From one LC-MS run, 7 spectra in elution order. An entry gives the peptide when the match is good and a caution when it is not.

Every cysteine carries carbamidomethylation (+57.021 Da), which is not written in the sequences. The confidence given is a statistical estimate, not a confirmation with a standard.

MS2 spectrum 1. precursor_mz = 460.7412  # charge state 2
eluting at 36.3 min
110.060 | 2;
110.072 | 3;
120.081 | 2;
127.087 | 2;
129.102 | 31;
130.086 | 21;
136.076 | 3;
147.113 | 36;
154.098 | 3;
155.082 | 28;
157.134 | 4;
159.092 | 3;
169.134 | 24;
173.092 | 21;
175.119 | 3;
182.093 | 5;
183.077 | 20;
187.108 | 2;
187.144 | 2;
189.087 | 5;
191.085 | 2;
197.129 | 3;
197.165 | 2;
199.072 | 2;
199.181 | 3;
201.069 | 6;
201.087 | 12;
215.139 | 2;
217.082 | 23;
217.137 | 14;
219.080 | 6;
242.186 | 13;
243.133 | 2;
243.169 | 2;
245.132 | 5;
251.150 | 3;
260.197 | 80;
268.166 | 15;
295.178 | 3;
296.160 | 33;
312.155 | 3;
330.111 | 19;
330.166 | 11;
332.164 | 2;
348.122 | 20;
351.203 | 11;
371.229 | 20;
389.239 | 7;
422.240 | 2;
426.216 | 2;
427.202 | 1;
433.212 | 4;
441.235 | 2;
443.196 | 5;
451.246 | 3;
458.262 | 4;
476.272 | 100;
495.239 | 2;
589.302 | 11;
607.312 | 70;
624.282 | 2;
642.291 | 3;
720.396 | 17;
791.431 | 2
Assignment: Q(deam)ALMSELK
Reliability: moderate, 75%
Runners-up: EALMSELK [very low, 25%]
Matched peaks for the first candidate:
110.060 | 2 [n/a];
110.072 | 3 [n/a];
120.081 | 2 [n/a];
127.087 | 2 [n/a];
129.102 | 31 [y1-H2O+];
130.086 | 21 [y1-NH3+];
136.076 | 3 [n/a];
147.113 | 36 [y1+];
154.098 | 3 [n/a];
155.082 | 28 [n/a];
157.134 | 4 [n/a];
159.092 | 3 [n/a];
169.134 | 24 [n/a];
173.092 | 21 [a2+];
175.119 | 3 [n/a];
182.093 | 5 [n/a];
183.077 | 20 [b2-H2O+];
187.108 | 2 [n/a];
187.144 | 2 [n/a];
189.087 | 5 [internal SE-CO];
191.085 | 2 [internal MS-CO];
197.129 | 3 [n/a];
197.165 | 2 [n/a];
199.072 | 2 [internal SE-H2O];
199.181 | 3 [n/a];
201.069 | 6 [internal MS-H2O];
201.087 | 12 [b2+];
215.139 | 2 [internal EL-CO];
217.082 | 23 [internal SE];
217.137 | 14 [internal LM-CO];
219.080 | 6 [internal MS];
242.186 | 13 [y2-H2O+];
243.133 | 2 [internal EL];
243.169 | 2 [y2-NH3+];
245.132 | 5 [internal LM];
251.150 | 3 [n/a];
260.197 | 80 [y2+];
268.166 | 15 [n/a];
295.178 | 3 [n/a];
296.160 | 33 [b3-H2O+];
312.155 | 3 [internal SEL-H2O];
330.111 | 19 [internal MSE-H2O];
330.166 | 11 [internal SEL];
332.164 | 2 [internal LMS];
348.122 | 20 [internal MSE];
351.203 | 11 [n/a];
371.229 | 20 [y3-H2O+];
389.239 | 7 [y3+];
422.240 | 2 [n/a];
426.216 | 2 [n/a];
427.202 | 1 [b4-H2O+];
433.212 | 4 [n/a];
441.235 | 2 [n/a];
443.196 | 5 [n/a];
451.246 | 3 [n/a];
458.262 | 4 [y4-H2O+];
476.272 | 100 [y4+];
495.239 | 2 [n/a];
589.302 | 11 [y5-H2O+];
607.312 | 70 [y5+];
624.282 | 2 [n/a];
642.291 | 3 [n/a];
720.396 | 17 [y6+];
791.431 | 2 [y7+]

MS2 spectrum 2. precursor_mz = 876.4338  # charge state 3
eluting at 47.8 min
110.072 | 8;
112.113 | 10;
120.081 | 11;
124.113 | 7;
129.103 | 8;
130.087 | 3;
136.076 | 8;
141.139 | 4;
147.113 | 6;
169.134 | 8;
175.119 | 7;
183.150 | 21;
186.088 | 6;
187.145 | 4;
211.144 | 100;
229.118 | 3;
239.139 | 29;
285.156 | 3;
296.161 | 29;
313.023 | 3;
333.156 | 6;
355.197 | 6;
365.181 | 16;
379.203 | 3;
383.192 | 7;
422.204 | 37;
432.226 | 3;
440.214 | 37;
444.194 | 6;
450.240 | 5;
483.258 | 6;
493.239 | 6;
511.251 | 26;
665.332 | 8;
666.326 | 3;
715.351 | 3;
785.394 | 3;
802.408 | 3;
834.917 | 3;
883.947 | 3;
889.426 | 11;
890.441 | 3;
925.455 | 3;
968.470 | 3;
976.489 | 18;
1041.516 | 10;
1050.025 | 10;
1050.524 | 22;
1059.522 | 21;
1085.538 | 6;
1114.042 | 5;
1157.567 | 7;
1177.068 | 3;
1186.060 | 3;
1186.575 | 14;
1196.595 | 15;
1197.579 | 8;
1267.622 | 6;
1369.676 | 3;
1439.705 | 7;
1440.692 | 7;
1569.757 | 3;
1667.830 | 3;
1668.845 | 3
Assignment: (ac)-TLGSGAFGQVVEATAHGLSHSQATMK
Reliability: very high, 99%
Runners-up: n/a
Chemical formula: C112H179N33O38S; Mass error: -0.5 ppm; Explained intensity: 54%; Source protein: Platelet-derived growth factor receptor beta (PDGFRB, P09619)
Matched peaks:
110.072 | 8 [H immonium];
112.113 | 10 [n/a];
120.081 | 11 [F immonium];
124.113 | 7 [n/a];
129.103 | 8 [y1-H2O+];
130.087 | 3 [y1-NH3+];
136.076 | 8 [n/a];
141.139 | 4 [n/a];
147.113 | 6 [y1+];
169.134 | 8 [n/a];
175.119 | 7 [n/a];
183.150 | 21 [n/a];
186.088 | 6 [internal GQ];
187.145 | 4 [n/a];
211.144 | 100 [n/a];
229.118 | 3 [internal VE];
239.139 | 29 [b2-H2O+];
285.156 | 3 [internal GQV];
296.161 | 29 [b3-H2O+];
313.023 | 3 [n/a];
333.156 | 6 [internal FGQ];
355.197 | 6 [n/a];
365.181 | 16 [n/a];
379.203 | 3 [y3+];
383.192 | 7 [b4-H2O+];
422.204 | 37 [n/a];
432.226 | 3 [y4-H2O+];
440.214 | 37 [b5-H2O+];
444.194 | 6 [n/a];
450.240 | 5 [y4+];
483.258 | 6 [n/a];
493.239 | 6 [y9-NH3++];
511.251 | 26 [b6-H2O+];
665.332 | 8 [y6+];
666.326 | 3 [n/a];
715.351 | 3 [b8-H2O+];
785.394 | 3 [n/a];
802.408 | 3 [n/a];
834.917 | 3 [n/a];
883.947 | 3 [y17++];
889.426 | 11 [y8+];
890.441 | 3 [n/a];
925.455 | 3 [n/a];
968.470 | 3 [n/a];
976.489 | 18 [y19++];
1041.516 | 10 [n/a];
1050.025 | 10 [y20++];
1050.524 | 22 [y20++ isotope];
1059.522 | 21 [y10+];
1085.538 | 6 [y21++];
1114.042 | 5 [y22++];
1157.567 | 7 [y23++];
1177.068 | 3 [y24-H2O++];
1186.060 | 3 [y24++];
1186.575 | 14 [n/a];
1196.595 | 15 [y11+];
1197.579 | 8 [n/a];
1267.622 | 6 [y12+];
1369.676 | 3 [n/a];
1439.705 | 7 [y14+];
1440.692 | 7 [n/a];
1569.757 | 3 [n/a];
1667.830 | 3 [y16+];
1668.845 | 3 [y16+ isotope]

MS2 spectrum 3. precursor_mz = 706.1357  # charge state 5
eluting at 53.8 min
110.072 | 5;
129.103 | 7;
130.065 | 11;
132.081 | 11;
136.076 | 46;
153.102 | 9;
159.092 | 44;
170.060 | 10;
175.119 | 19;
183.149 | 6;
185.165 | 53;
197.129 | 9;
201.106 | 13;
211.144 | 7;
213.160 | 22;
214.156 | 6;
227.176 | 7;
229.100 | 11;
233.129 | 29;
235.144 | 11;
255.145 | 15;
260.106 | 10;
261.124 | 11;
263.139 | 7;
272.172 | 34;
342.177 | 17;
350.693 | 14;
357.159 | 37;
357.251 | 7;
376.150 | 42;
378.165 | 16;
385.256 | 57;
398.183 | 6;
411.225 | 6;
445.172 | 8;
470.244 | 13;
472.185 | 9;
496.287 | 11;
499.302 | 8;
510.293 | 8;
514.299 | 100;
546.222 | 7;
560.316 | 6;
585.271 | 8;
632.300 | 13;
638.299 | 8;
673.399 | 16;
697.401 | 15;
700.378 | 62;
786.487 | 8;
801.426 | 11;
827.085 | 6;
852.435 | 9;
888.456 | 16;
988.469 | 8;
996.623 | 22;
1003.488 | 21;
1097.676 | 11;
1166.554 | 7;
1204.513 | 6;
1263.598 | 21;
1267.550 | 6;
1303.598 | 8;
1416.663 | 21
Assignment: VIESVSSDGHEYIYVDPMQLPYDSTWELPR at M+1
Reliability: high, 85%
Runners-up: n/a
Chemical formula: C159H233N37O52S; Explained intensity: 78%; Source protein: Platelet-derived growth factor receptor beta (PDGFRB, P09619)
Matched peaks:
110.072 | 5 [H immonium];
129.103 | 7 [n/a];
130.065 | 11 [n/a];
132.081 | 11 [n/a];
136.076 | 46 [Y immonium];
153.102 | 9 [n/a];
159.092 | 44 [W immonium];
170.060 | 10 [n/a];
175.119 | 19 [y1+];
183.149 | 6 [internal LP-CO];
185.165 | 53 [a2+];
197.129 | 9 [n/a];
201.106 | 13 [internal PM-CO];
211.144 | 7 [internal LP];
213.160 | 22 [b2+];
214.156 | 6 [n/a];
227.176 | 7 [n/a];
229.100 | 11 [internal PM];
233.129 | 29 [internal PY-CO];
235.144 | 11 [internal YV-CO];
255.145 | 15 [y2-NH3+];
260.106 | 10 [internal MQ];
261.124 | 11 [internal PY];
263.139 | 7 [internal YV];
272.172 | 34 [y2+];
342.177 | 17 [y5-NH3++];
350.693 | 14 [y5++];
357.159 | 37 [internal PMQ];
357.251 | 7 [n/a];
376.150 | 42 [internal PYD];
378.165 | 16 [internal YVD];
385.256 | 57 [y3+];
398.183 | 6 [n/a];
411.225 | 6 [b4-H2O+];
445.172 | 8 [n/a];
470.244 | 13 [internal PMQL];
472.185 | 9 [internal DPMQ];
496.287 | 11 [y4-H2O+];
499.302 | 8 [n/a];
510.293 | 8 [b5-H2O+];
514.299 | 100 [y4+];
546.222 | 7 [n/a];
560.316 | 6 [n/a];
585.271 | 8 [n/a];
632.300 | 13 [y10++];
638.299 | 8 [n/a];
673.399 | 16 [n/a];
697.401 | 15 [n/a];
700.378 | 62 [y5+];
786.487 | 8 [n/a];
801.426 | 11 [y6+];
827.085 | 6 [n/a];
852.435 | 9 [n/a];
888.456 | 16 [y7+];
988.469 | 8 [n/a];
996.623 | 22 [n/a];
1003.488 | 21 [y8+];
1097.676 | 11 [n/a];
1166.554 | 7 [y9+];
1204.513 | 6 [n/a];
1263.598 | 21 [y10+];
1267.550 | 6 [n/a];
1303.598 | 8 [n/a];
1416.663 | 21 [b13+]

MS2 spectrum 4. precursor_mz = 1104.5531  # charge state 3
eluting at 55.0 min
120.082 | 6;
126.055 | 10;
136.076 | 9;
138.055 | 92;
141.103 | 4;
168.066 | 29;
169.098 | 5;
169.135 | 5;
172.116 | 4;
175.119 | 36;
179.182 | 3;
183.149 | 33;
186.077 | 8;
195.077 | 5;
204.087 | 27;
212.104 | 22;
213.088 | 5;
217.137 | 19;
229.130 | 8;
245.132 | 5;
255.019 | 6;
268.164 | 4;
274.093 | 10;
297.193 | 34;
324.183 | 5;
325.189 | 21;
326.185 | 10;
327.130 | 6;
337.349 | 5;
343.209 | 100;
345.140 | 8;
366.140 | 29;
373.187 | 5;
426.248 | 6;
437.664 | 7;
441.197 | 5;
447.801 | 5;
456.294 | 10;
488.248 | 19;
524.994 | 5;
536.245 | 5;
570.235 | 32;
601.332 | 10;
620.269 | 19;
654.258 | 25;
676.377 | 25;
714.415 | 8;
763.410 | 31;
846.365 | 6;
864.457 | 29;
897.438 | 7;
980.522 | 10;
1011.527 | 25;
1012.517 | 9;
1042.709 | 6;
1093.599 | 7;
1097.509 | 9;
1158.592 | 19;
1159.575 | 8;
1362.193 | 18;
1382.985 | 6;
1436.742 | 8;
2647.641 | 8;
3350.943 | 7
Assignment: MLQTDPTARPTINELLNDEFFTSGYIPAR at M+1
Reliability: moderate, 80%
Runners-up: n/a
Matched peaks:
120.082 | 6 [F immonium];
126.055 | 10 [n/a];
136.076 | 9 [Y immonium];
138.055 | 92 [n/a];
141.103 | 4 [n/a];
168.066 | 29 [n/a];
169.098 | 5 [n/a];
169.135 | 5 [n/a];
172.116 | 4 [n/a];
175.119 | 36 [y1+];
179.182 | 3 [n/a];
183.149 | 33 [n/a];
186.077 | 8 [n/a];
195.077 | 5 [n/a];
204.087 | 27 [n/a];
212.104 | 22 [n/a];
213.088 | 5 [n/a];
217.137 | 19 [a2+];
229.130 | 8 [y2-NH3+];
245.132 | 5 [b2+];
255.019 | 6 [n/a];
268.164 | 4 [n/a];
274.093 | 10 [n/a];
297.193 | 34 [n/a];
324.183 | 5 [n/a];
325.189 | 21 [n/a];
326.185 | 10 [y3-NH3+];
327.130 | 6 [internal QTD-H2O];
337.349 | 5 [n/a];
343.209 | 100 [y3+];
345.140 | 8 [internal QTD];
366.140 | 29 [n/a];
373.187 | 5 [b3+];
426.248 | 6 [internal PTAR];
437.664 | 7 [n/a];
441.197 | 5 [n/a];
447.801 | 5 [n/a];
456.294 | 10 [y4+];
488.248 | 19 [n/a];
524.994 | 5 [n/a];
536.245 | 5 [n/a];
570.235 | 32 [n/a];
601.332 | 10 [n/a];
620.269 | 19 [n/a];
654.258 | 25 [n/a];
676.377 | 25 [y6+];
714.415 | 8 [n/a];
763.410 | 31 [y7+];
846.365 | 6 [n/a];
864.457 | 29 [y8+];
897.438 | 7 [n/a];
980.522 | 10 [n/a];
1011.527 | 25 [y9+];
1012.517 | 9 [b18++];
1042.709 | 6 [n/a];
1093.599 | 7 [n/a];
1097.509 | 9 [n/a];
1158.592 | 19 [y10+];
1159.575 | 8 [n/a];
1362.193 | 18 [n/a];
1382.985 | 6 [n/a];
1436.742 | 8 [n/a];
2647.641 | 8 [n/a];
3350.943 | 7 [n/a]

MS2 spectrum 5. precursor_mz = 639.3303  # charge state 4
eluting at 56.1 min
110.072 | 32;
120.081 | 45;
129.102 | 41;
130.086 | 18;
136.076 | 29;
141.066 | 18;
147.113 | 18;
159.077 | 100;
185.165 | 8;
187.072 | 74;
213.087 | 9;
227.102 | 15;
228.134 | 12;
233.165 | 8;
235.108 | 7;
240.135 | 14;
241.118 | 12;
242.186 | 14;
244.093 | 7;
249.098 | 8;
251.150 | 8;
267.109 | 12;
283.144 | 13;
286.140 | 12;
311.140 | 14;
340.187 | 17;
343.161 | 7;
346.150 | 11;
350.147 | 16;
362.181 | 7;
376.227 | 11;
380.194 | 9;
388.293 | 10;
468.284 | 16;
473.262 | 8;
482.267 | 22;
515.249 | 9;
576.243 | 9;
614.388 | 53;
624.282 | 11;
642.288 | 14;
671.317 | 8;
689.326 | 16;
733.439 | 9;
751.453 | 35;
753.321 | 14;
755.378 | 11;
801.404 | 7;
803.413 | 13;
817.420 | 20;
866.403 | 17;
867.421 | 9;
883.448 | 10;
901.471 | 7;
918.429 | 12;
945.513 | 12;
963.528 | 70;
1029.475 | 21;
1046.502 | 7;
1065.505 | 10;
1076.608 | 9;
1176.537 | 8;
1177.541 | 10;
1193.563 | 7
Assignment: DAVQDFLHEIYFLPDHPELKK
Reliability: high, 90%
Runners-up: n/a
Chemical formula: C120H176N28O34; Mass error: +0.7 ppm; Explained intensity: 73%; Source protein: Serine/threonine-protein kinase ATR (ATR, Q13535)
Matched peaks:
110.072 | 32 [H immonium];
120.081 | 45 [F immonium];
129.102 | 41 [y1-H2O+];
130.086 | 18 [y1-NH3+];
136.076 | 29 [Y immonium];
141.066 | 18 [n/a];
147.113 | 18 [y1+];
159.077 | 100 [a2+];
185.165 | 8 [n/a];
187.072 | 74 [b2+];
213.087 | 9 [internal PD];
227.102 | 15 [internal PE];
228.134 | 12 [internal VQ];
233.165 | 8 [n/a];
235.108 | 7 [n/a];
240.135 | 14 [n/a];
241.118 | 12 [n/a];
242.186 | 14 [internal LK];
244.093 | 7 [internal QD];
249.098 | 8 [internal HE-H2O];
251.150 | 8 [internal LH];
267.109 | 12 [internal HE];
283.144 | 13 [internal YF-CO];
286.140 | 12 [b3+];
311.140 | 14 [internal YF];
340.187 | 17 [internal PEL];
343.161 | 7 [internal VQD];
346.150 | 11 [n/a];
350.147 | 16 [internal PDH];
362.181 | 7 [internal LHE-H2O];
376.227 | 11 [y6++];
380.194 | 9 [internal LHE];
388.293 | 10 [y3+];
468.284 | 16 [internal PELK];
473.262 | 8 [y8-H2O++];
482.267 | 22 [y8++];
515.249 | 9 [n/a];
576.243 | 9 [internal PDHPE];
614.388 | 53 [y5+];
624.282 | 11 [n/a];
642.288 | 14 [n/a];
671.317 | 8 [n/a];
689.326 | 16 [internal PDHPEL];
733.439 | 9 [y6-H2O+];
751.453 | 35 [y6+];
753.321 | 14 [n/a];
755.378 | 11 [n/a];
801.404 | 7 [n/a];
803.413 | 13 [n/a];
817.420 | 20 [n/a];
866.403 | 17 [n/a];
867.421 | 9 [n/a];
883.448 | 10 [n/a];
901.471 | 7 [n/a];
918.429 | 12 [n/a];
945.513 | 12 [y8-H2O+];
963.528 | 70 [y8+];
1029.475 | 21 [n/a];
1046.502 | 7 [n/a];
1065.505 | 10 [n/a];
1076.608 | 9 [y9+];
1176.537 | 8 [n/a];
1177.541 | 10 [n/a];
1193.563 | 7 [n/a]

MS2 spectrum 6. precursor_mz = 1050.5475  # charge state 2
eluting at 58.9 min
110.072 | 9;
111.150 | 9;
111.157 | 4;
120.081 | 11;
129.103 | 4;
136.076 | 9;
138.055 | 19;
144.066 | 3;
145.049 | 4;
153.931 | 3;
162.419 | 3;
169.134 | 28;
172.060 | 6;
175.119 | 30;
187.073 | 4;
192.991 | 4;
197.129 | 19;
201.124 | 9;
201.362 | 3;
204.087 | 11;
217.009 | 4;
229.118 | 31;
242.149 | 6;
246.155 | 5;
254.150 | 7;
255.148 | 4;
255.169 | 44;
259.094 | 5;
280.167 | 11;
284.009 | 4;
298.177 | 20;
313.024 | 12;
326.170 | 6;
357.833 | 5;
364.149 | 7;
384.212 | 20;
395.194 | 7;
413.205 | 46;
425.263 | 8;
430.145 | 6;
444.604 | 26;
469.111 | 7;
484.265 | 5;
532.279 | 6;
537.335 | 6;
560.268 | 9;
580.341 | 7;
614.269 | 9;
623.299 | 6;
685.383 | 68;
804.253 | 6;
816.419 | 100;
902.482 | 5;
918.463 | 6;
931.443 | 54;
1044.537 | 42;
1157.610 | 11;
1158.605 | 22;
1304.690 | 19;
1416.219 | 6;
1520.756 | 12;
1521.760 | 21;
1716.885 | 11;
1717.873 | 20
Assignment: (ac)-LVEPVTDFLLDMPYHIR
Reliability: very high, 99%
Runners-up: n/a
Chemical formula: C98H150N22O27S; Mass error: +2.0 ppm; Explained intensity: 71%; Source protein: Platelet-derived growth factor receptor beta (PDGFRB, P09619)
Matched peaks:
110.072 | 9 [H immonium];
111.150 | 9 [n/a];
111.157 | 4 [n/a];
120.081 | 11 [F immonium];
129.103 | 4 [n/a];
136.076 | 9 [Y immonium];
138.055 | 19 [n/a];
144.066 | 3 [n/a];
145.049 | 4 [n/a];
153.931 | 3 [n/a];
162.419 | 3 [n/a];
169.134 | 28 [internal PV-CO];
172.060 | 6 [n/a];
175.119 | 30 [y1+];
187.073 | 4 [n/a];
192.991 | 4 [n/a];
197.129 | 19 [internal PV];
201.124 | 9 [internal VT];
201.362 | 3 [n/a];
204.087 | 11 [n/a];
217.009 | 4 [n/a];
229.118 | 31 [internal VE];
242.149 | 6 [n/a];
246.155 | 5 [n/a];
254.150 | 7 [n/a];
255.148 | 4 [n/a];
255.169 | 44 [b2+];
259.094 | 5 [n/a];
280.167 | 11 [internal PVT-H2O];
284.009 | 4 [n/a];
298.177 | 20 [internal PVT];
313.024 | 12 [n/a];
326.170 | 6 [internal VEP];
357.833 | 5 [n/a];
364.149 | 7 [internal TDF];
384.212 | 20 [b3+];
395.194 | 7 [n/a];
413.205 | 46 [internal PVTD];
425.263 | 8 [y3+];
430.145 | 6 [n/a];
444.604 | 26 [n/a];
469.111 | 7 [n/a];
484.265 | 5 [n/a];
532.279 | 6 [n/a];
537.335 | 6 [n/a];
560.268 | 9 [internal PVTDF];
580.341 | 7 [b5+];
614.269 | 9 [n/a];
623.299 | 6 [n/a];
685.383 | 68 [y5+];
804.253 | 6 [n/a];
816.419 | 100 [y6+];
902.482 | 5 [n/a];
918.463 | 6 [n/a];
931.443 | 54 [y7+];
1044.537 | 42 [y8+];
1157.610 | 11 [y9+];
1158.605 | 22 [n/a];
1304.690 | 19 [y10+];
1416.219 | 6 [n/a];
1520.756 | 12 [y12+];
1521.760 | 21 [y12+ isotope];
1716.885 | 11 [y14+];
1717.873 | 20 [n/a]

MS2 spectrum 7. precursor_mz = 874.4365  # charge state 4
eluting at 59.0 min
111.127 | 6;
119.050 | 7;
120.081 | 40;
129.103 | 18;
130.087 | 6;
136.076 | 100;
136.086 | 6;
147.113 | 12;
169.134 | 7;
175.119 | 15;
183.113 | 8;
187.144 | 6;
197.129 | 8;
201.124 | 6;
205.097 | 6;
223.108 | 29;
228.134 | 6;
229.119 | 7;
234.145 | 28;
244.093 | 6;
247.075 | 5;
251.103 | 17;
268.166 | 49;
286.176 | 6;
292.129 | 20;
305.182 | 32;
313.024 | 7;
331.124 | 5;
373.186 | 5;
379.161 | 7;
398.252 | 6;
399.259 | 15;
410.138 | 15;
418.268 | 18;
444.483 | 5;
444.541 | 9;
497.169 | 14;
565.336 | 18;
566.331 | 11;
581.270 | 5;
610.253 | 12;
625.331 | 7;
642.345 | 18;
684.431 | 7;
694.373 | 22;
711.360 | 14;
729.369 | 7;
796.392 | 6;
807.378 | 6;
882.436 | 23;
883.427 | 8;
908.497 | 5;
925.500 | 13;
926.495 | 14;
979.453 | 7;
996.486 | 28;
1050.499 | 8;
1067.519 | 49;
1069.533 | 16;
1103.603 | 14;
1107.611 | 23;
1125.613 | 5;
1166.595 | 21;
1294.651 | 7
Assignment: ATLINESPVLSYMDLVGFSYQVANGMEFLASK
Reliability: very high, 99%
Runners-up: n/a
Chemical formula: C158H244N36O49S2; Mass error: +0.6 ppm; Explained intensity: 81%; Source protein: Platelet-derived growth factor receptor beta (PDGFRB, P09619)
Matched peaks:
111.127 | 6 [n/a];
119.050 | 7 [n/a];
120.081 | 40 [F immonium];
129.103 | 18 [y1-H2O+];
130.087 | 6 [y1-NH3+];
136.076 | 100 [Y immonium];
136.086 | 6 [n/a];
147.113 | 12 [y1+];
169.134 | 7 [internal PV-CO];
175.119 | 15 [n/a];
183.113 | 8 [n/a];
187.144 | 6 [n/a];
197.129 | 8 [internal PV];
201.124 | 6 [y4-NH3++];
205.097 | 6 [internal GF];
223.108 | 29 [internal SY-CO];
228.134 | 6 [internal IN];
229.119 | 7 [internal DL];
234.145 | 28 [y2+];
244.093 | 6 [internal NE];
247.075 | 5 [internal MD];
251.103 | 17 [internal SY];
268.166 | 49 [b3-H2O+];
286.176 | 6 [b3+];
292.129 | 20 [internal YQ];
305.182 | 32 [y3+];
313.024 | 7 [n/a];
331.124 | 5 [internal NES];
373.186 | 5 [n/a];
379.161 | 7 [internal SYQ];
398.252 | 6 [n/a];
399.259 | 15 [b4+];
410.138 | 15 [internal YMD];
418.268 | 18 [y4+];
444.483 | 5 [n/a];
444.541 | 9 [n/a];
497.169 | 14 [internal SYMD];
565.336 | 18 [y5+];
566.331 | 11 [n/a];
581.270 | 5 [n/a];
610.253 | 12 [n/a];
625.331 | 7 [n/a];
642.345 | 18 [b6+];
684.431 | 7 [n/a];
694.373 | 22 [y6+];
711.360 | 14 [b7-H2O+];
729.369 | 7 [b7+];
796.392 | 6 [n/a];
807.378 | 6 [n/a];
882.436 | 23 [y8+];
883.427 | 8 [n/a];
908.497 | 5 [n/a];
925.500 | 13 [b9+];
926.495 | 14 [b9+ isotope];
979.453 | 7 [y9-NH3+];
996.486 | 28 [y9+];
1050.499 | 8 [y10-NH3+];
1067.519 | 49 [y10+];
1069.533 | 16 [n/a];
1103.603 | 14 [n/a];
1107.611 | 23 [b11-H2O+];
1125.613 | 5 [b11+];
1166.595 | 21 [y11+];
1294.651 | 7 [y12+]

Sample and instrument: Material from Homo sapiens was analysed. Proteolysis: trypsin. Peptides were fragmented with HCD.